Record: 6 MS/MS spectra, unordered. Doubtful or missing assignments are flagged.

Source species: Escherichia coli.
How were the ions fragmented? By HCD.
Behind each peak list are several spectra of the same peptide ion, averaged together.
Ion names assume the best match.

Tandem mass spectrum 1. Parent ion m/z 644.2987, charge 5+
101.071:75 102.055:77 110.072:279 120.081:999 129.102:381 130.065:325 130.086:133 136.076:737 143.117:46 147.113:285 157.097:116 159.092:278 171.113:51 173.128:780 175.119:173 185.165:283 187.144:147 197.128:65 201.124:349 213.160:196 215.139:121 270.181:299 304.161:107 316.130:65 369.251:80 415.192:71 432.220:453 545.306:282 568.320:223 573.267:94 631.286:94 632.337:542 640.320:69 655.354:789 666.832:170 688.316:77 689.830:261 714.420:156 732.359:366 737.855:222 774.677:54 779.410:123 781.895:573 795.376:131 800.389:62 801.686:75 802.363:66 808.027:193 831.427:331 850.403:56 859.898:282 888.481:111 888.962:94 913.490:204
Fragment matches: 175.119 = y1; 304.161 = y2; 432.220 = y3; 545.306 = y4; 632.337 = y5; 779.410 = y6; 316.130 = b2; 415.192 = y3-NH3; 102.055 = a1; 101.071 = Q immonium; 110.072 = H immonium; 120.081 = F immonium; 136.076 = Y immonium; 159.092 = W immonium
Proposed sequence: EWLHDSQM(+15.99)DLHDIHIGYSSGTFSLQER - 90%

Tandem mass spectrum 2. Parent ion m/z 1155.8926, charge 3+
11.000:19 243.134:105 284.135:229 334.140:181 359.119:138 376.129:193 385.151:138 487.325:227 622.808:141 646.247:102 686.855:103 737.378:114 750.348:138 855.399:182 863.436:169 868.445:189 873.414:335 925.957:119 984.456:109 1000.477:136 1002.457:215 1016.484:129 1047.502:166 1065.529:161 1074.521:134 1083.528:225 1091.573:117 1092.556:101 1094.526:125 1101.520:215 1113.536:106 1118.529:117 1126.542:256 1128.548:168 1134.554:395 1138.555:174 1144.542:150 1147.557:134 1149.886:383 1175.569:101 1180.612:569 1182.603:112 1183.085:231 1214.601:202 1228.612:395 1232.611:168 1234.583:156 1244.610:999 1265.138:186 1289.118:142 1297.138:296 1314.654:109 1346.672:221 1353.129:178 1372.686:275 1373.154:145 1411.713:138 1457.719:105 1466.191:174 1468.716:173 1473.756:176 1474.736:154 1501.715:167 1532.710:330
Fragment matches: 750.348 = y6; 863.436 = y7; 1000.477 = y8; 1147.557 = y9; 1244.610 = y10; 622.808 = y10++; 1473.756 = y12; 737.378 = y12++; 868.445 = y14++; 925.957 = y15++; 1126.542 = y20++; 1183.085 = y21++; 1232.611 = y22++; 1297.138 = y23++; 1346.672 = y24++; 646.247 = b5; 873.414 = b7; 1002.457 = b8; 1101.520 = b9; 1214.601 = b10; 1372.686 = b12; 686.855 = b12++; 1047.502 = b19++; 1180.612 = y10-CH4SO; 1074.521 = y19-NH3++; 1094.526 = y20-CH4SO++; 1265.138 = y23-CH4SO++; 385.151 = b3-H2O; 855.399 = b7-H2O; 984.456 = b8-H2O; 1083.528 = b9-H2O; 1411.713 = b13-H2O; 1134.554 = p-CH4SO+++; 1149.886 = p-H2O+++; 243.134 = IE internal; 359.119 = GADD internal; 1474.736 = y12 M+1
Proposed sequence: ESWQDKVEVLSAGADDYVTKPFHIEEVM(+15.99)AR - 99%

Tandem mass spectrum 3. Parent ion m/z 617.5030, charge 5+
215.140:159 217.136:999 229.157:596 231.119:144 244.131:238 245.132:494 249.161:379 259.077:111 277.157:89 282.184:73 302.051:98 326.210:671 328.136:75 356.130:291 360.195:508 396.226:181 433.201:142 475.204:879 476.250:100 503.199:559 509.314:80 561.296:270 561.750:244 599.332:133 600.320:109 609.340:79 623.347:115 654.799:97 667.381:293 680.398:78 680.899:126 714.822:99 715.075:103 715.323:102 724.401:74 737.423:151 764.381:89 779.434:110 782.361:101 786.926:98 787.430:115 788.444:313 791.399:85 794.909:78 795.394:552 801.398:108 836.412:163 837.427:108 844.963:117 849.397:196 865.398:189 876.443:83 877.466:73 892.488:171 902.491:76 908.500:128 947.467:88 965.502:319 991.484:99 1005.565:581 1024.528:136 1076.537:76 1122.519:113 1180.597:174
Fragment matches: 623.347 = y5; 795.394 = y7; 965.502 = y9; 1180.597 = y11; 844.963 = y16++; 836.412 = b7; 1122.519 = b10; 561.750 = b10++; 654.799 = b11++; 782.361 = b14++; 1076.537 = y10-NH3; 787.430 = y15-H2O++; 837.427 = b7 M+1
Proposed sequence: FDHHSIVGNN(+0.98)WSPALNISQGLGDDFTLK - 50%; else FDHHSIVGN(+0.98)NWSPALNISQGLGDDFTLK - 40%
Same sequence; the site is what is uncertain.

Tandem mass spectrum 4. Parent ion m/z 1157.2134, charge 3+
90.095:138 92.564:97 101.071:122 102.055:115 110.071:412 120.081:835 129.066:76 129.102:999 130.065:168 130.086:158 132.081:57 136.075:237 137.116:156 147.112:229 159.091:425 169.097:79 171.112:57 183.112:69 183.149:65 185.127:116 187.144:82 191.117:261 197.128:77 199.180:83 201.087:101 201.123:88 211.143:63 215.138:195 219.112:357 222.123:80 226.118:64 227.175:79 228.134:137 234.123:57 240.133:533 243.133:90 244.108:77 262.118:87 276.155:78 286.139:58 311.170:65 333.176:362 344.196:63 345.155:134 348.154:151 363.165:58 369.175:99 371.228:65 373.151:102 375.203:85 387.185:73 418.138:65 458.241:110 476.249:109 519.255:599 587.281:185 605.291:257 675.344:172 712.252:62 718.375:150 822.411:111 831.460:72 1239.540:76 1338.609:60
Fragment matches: 147.112 = y1; 276.155 = y2; 333.176 = y3; 519.255 = y4; 675.344 = y6; 822.411 = y7; 1239.540 = y10; 1338.609 = y11; 219.112 = b2; 348.154 = b3; 476.249 = b4; 605.291 = b5; 718.375 = b6; 831.460 = b7; 129.102 = y1-H2O; 130.086 = y1-NH3; 458.241 = b4-H2O; 587.281 = b5-H2O; 191.117 = a2; 183.112 = LS-H2O internal; 187.144 = TL-CO internal; 197.128 = TL-H2O internal; 199.180 = LL-CO internal; 201.087 = AE internal; 201.123 = LS internal; 215.138 = TL internal; 227.175 = LL internal; 228.134 = QV internal; 243.133 = EL internal; 244.108 = WG internal; 369.175 = EKE-H2O internal; 371.228 = KEL internal; 373.151 = WGE internal; 387.185 = EKE internal; 418.138 = C(+57.02)EQ internal; 101.071 = Q immonium; 102.055 = E immonium; 110.071 = H immonium; 120.081 = F immonium; 159.091 = W immonium
Proposed sequence: FAEKELLN(+0.98)FTLLSDEDHQVC(+57.02)EQFGVWGEK - 98%

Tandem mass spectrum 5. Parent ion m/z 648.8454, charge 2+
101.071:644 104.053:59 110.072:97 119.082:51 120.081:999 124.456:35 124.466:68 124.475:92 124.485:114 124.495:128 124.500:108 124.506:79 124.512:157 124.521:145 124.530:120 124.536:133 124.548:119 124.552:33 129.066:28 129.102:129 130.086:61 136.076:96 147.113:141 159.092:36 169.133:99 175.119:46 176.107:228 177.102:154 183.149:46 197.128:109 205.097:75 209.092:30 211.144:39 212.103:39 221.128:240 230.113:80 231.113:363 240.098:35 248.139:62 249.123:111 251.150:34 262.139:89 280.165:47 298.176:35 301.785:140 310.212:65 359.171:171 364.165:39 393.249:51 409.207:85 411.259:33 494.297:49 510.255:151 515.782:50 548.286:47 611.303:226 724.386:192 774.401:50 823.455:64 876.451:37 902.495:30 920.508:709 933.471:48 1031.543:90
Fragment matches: 147.113 = y1; 262.139 = y2; 409.207 = y3; 510.255 = y4; 611.303 = y5; 724.386 = y6; 823.455 = y7; 920.508 = y8; 249.123 = b2; 129.102 = y1-H2O; 130.086 = y1-NH3; 902.495 = y8-H2O; 1031.543 = y9-NH3; 515.782 = y9-H2O++; 231.113 = b2-H2O; 359.171 = b3-H2O; 221.128 = a2; 169.133 = PV-CO internal; 197.128 = PV internal; 212.103 = TQ-H2O internal; 230.113 = TQ internal; 310.212 = PVL internal; 411.259 = PVLT internal; 101.071 = Q immonium; 120.081 = F immonium
Proposed sequence: FTQPVLTTFDK - 99%

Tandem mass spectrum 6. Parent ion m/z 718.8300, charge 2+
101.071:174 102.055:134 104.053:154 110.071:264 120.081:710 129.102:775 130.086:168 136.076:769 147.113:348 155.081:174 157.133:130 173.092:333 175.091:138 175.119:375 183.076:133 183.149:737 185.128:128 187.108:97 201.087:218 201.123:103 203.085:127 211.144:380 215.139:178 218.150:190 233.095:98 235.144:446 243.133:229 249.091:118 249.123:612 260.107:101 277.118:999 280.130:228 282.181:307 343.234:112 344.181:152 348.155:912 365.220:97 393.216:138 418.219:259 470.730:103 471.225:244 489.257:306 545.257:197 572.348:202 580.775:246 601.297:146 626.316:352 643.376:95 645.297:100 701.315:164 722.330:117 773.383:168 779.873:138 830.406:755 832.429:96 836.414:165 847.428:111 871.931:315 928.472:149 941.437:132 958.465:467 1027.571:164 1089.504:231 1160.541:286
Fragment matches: 175.119 = y1; 418.219 = y3; 489.257 = y4; 626.316 = y5; 773.383 = y6; 830.406 = y7; 958.465 = y8; 1089.504 = y9; 545.257 = y9++; 1160.541 = y10; 580.775 = y10++; 645.297 = y11++; 277.118 = b2; 348.155 = b3; 941.437 = y8-NH3; 471.225 = y8-NH3++; 249.123 = a2; 173.092 = EA-CO internal; 175.091 = AM-CO internal; 183.076 = EA-H2O internal; 201.087 = EA internal; 203.085 = AM internal; 260.107 = MQ internal; 101.071 = Q immonium; 102.055 = E immonium; 104.053 = M immonium; 110.071 = H immonium; 120.081 = F immonium
Proposed sequence: FEAMQGFHAGWR - 99%